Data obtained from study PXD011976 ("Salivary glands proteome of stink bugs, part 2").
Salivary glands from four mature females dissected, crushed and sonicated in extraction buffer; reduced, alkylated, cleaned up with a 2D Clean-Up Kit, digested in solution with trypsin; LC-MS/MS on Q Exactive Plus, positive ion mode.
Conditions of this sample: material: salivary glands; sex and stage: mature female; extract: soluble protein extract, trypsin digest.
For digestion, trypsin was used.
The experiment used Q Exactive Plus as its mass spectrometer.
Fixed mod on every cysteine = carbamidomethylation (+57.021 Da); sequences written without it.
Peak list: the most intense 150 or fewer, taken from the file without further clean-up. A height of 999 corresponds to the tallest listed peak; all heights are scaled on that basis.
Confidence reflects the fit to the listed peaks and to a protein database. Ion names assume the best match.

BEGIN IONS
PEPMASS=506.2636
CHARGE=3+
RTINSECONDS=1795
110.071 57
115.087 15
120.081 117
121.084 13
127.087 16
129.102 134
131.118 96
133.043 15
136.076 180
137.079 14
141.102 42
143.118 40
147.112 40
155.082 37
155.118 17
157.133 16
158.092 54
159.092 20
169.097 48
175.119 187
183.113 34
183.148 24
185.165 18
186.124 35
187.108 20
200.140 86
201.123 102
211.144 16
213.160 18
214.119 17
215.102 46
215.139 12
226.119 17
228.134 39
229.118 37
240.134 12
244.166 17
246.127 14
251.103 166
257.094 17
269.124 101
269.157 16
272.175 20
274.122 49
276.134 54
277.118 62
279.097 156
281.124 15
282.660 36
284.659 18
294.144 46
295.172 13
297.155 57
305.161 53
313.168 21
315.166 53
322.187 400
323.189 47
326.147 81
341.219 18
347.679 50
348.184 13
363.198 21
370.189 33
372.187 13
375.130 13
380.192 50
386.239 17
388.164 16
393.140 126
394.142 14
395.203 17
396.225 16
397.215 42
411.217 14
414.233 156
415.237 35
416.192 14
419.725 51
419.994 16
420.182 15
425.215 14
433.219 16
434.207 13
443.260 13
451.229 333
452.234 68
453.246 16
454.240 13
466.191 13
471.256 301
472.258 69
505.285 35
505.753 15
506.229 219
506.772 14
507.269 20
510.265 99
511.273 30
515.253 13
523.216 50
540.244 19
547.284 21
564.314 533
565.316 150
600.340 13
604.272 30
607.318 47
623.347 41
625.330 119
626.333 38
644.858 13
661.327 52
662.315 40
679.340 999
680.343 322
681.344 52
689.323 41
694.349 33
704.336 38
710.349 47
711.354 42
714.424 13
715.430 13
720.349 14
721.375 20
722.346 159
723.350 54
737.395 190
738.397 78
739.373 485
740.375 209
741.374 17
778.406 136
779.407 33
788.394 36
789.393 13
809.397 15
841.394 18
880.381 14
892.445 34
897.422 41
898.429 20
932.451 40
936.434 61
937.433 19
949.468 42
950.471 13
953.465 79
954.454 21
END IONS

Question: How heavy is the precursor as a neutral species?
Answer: Subtract 1.00728 from the m/z and multiply the result by 3: 1515.769 Da.

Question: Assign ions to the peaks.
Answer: 175.119 [y1 +R], 322.187 [y2 +F], 451.229 [y3 +E], 226.119 [y3^2], 564.314 [y4 +L], 282.660 [y4^2], 679.340 [y5 +D], 778.406 [y6 +V], 892.445 [y7 +N], 949.468 [y8 +G], 200.140 [b2 +KA], 315.166 [b3 +D], 414.233 [b4 +V], 471.256 [b5 +G], 284.659 [b6^2 +P], 625.330 [b7 +G], 313.168 [b7^2], 739.373 [b8 +N], 370.189 [b8^2], 419.725 [b9^2 +V], 953.465 [b10 +D], 158.092 [y1-17], 305.161 [y2-17], 433.219 [y3-18], 434.207 [y3-17], 547.284 [y4-17], 661.327 [y5-18], 662.315 [y5-17], 932.451 [y8-17], 515.253 [y9-17^2], 183.113 [b2-17], 297.155 [b3-18], 396.225 [b4-18], 453.246 [b5-18], 607.318 [b7-18], 722.346 [b8-17], 936.434 [b10-17], 386.239 [a4], 443.260 [a5], 127.087 [int GP-28], 155.082 [int GP], 186.124 [int NV-28], 187.108 [int DV-28], 201.123 [int DL-28], 214.119 [int NV], 215.102 [int DV], 229.118 [int DL], 269.124 [int PGN], 277.118 [int EF], 326.147 [int GPGN], 120.081 [F immonium], 121.084 [F immonium isotope], 323.189 [y2 isotope], 415.237 [b4 isotope], 452.234 [y3 isotope], 472.258 [b5 isotope], 565.316 [y4 isotope], 626.333 [b7 isotope], 680.343 [y5 isotope], 681.344 [y5 2nd isotope], 723.350 [b8-17 isotope], 740.375 [b8 isotope], 741.374 [b8 2nd isotope], 779.407 [y6 isotope], 937.433 [b10-17 isotope], 950.471 [y8 isotope]

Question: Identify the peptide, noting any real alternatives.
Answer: KADVGPGNVDLEFR (near certain)

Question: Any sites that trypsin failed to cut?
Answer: 1, on the C-terminal side of K1.